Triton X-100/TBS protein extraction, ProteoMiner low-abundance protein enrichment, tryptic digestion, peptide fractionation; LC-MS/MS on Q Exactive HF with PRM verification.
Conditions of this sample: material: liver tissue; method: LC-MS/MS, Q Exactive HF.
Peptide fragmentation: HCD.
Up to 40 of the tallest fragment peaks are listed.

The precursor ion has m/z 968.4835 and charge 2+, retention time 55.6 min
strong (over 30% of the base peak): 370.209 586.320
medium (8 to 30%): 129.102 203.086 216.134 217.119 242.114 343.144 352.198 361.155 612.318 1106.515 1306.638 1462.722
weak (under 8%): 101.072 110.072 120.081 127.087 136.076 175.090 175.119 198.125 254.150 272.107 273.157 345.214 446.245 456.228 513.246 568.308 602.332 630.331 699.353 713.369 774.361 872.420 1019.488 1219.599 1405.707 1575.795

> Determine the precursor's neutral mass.
Computed: 1934.952 Da. Method: (m/z − 1.00728) × 2.

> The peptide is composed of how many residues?
Peptide length = 20 residues.

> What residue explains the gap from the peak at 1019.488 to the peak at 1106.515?
A gap of 87.027 fits serine (S), residue mass 87.032.

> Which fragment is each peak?
175.090 (a2), 198.125 (int. SK-H2O), 203.086 (b2), 216.134 (int. SK), 217.119 (y2), 242.114 (int. PGS), 254.150 (int. VPG), 273.157 (int. GSK), 343.144 (b4-H2O), 345.214 (y3), 361.155 (b4), 370.209 (int. PGSK), 456.228 (b5-H2O), 513.246 (b6-H2O), 568.308 (y6-H2O), 586.320 (y6), 602.332 (a7), 612.318 (b7-H2O), 630.331 (b7), 699.353 (b8-H2O), 1019.488 (y10), 1106.515 (y11), 1219.599 (y12), 1306.638 (y13), 1405.707 (y14), 1462.722 (y15), 1575.795 (y16)

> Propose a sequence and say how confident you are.
AMGTLGVSLSSC(cam)SVPGSKPT
Confidence: 0.99
Next best: none in contention

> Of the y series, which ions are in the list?
y2, y3, y6, y10, y11, y12, y13, y14, y15 and y16.

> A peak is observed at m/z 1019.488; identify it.
m/z 1019.488: y10, the last 10 residues (SCSVPGSKPT), charge 1+.

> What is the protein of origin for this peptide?
Triokinase/FMN cyclase (TKFC, Q3LXA3), residues 187 to 206.

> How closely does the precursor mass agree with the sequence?
m/z (calc) = 968.4794; error = +4.3 ppm.